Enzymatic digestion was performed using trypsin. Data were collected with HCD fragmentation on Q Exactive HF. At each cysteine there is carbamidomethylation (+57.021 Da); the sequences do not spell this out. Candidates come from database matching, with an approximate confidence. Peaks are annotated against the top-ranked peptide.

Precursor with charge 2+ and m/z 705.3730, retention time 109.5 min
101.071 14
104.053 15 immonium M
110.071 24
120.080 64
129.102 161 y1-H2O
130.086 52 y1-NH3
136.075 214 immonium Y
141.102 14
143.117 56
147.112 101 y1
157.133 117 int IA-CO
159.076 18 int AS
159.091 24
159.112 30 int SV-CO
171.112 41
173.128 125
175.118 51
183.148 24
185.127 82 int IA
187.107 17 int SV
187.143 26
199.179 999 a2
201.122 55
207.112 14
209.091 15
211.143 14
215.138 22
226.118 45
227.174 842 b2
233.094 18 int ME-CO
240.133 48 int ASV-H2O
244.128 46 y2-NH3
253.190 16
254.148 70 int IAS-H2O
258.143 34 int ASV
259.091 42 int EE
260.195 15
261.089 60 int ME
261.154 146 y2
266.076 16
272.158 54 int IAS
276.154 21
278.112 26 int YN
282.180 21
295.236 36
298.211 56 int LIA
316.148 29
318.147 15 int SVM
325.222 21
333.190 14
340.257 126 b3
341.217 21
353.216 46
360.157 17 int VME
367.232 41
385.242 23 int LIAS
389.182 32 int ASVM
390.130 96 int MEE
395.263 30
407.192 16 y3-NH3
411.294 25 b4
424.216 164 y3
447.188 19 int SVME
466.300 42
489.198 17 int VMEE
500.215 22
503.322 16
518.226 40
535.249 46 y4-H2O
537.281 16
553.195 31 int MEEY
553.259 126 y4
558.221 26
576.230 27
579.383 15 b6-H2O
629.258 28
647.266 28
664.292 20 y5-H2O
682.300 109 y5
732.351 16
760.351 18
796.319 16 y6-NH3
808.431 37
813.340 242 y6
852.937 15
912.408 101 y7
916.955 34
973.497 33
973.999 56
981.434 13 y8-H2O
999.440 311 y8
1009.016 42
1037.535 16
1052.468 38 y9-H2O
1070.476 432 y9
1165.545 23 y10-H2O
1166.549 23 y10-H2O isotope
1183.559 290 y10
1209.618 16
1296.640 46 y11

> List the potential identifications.
ILIASVMEEYNK
Estimated confidence: near certain